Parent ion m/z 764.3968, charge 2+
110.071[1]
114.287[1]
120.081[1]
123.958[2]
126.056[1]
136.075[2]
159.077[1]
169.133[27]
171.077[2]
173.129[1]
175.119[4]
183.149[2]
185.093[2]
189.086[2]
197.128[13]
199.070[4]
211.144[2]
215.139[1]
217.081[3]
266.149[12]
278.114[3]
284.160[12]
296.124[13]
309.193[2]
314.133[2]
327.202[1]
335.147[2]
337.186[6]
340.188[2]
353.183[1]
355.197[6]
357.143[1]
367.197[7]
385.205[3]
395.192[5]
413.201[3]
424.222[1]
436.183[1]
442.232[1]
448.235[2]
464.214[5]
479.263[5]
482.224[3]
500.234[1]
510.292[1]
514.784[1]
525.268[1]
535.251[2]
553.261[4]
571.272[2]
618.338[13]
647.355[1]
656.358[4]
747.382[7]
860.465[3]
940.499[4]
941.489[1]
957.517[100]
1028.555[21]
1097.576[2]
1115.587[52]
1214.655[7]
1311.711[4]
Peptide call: ESPVSAPLEGLIC(cam)R - 0.99
Mods: carbamidomethylation on C13
Elemental formula: C65H110N18O22S
Monoisotopic mass: 1526.7763 Da
Cleavages seen: 11 of 13
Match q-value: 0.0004
Protein match: Nuclear receptor corepressor 1 (Ncor1, Q60974)
Protein positions: 1273-1286
Taxon: Mus musculus
Measured neutral mass: 1526.779 Da
Ions assigned:
  159.077 int. SA
  169.133 int. PV-CO
  175.119 y(1)+
  183.149 int. PL-CO
  185.093 int. SP
  189.086 a(2)+
  197.128 int. PV
  199.070 b(2)-H2O+
  211.144 int. PL
  217.081 b(2)+
  266.149 int. SPV-H2O
  284.160 int. SPV
  296.124 b(3)-H2O+
  314.133 b(3)+
  335.147 y(2)+
  340.188 int. PLE
  355.197 int. PVSA
  385.205 a(4)+
  395.192 b(4)-H2O+
  413.201 b(4)+
  448.235 y(3)+
  479.263 y(8)++
  482.224 b(5)-H2O+
  500.234 b(5)+
  510.292 int. PLEGL
  514.784 y(9)++
  553.261 b(6)-H2O+
  571.272 b(6)+
  618.338 y(5)+
  647.355 y(12)-H2O++
  656.358 y(12)++
  747.382 y(6)+
  860.465 y(7)+
  940.499 y(8)-NH3+
  957.517 y(8)+
  1028.555 y(9)+
  1097.576 y(10)-H2O+
  1115.587 y(10)+
  1214.655 y(11)+
  1311.711 y(12)+

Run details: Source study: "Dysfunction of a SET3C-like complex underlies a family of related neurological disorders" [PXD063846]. Species: Mus musculus. Sample details: strain: Flp-In T-REx 293; material: cells; genotype: TBLR1 knockout; treatment: bait: wild-type TBLR1-mCherry. Protease for the digest: trypsin. MS2 fragmentation method: HCD.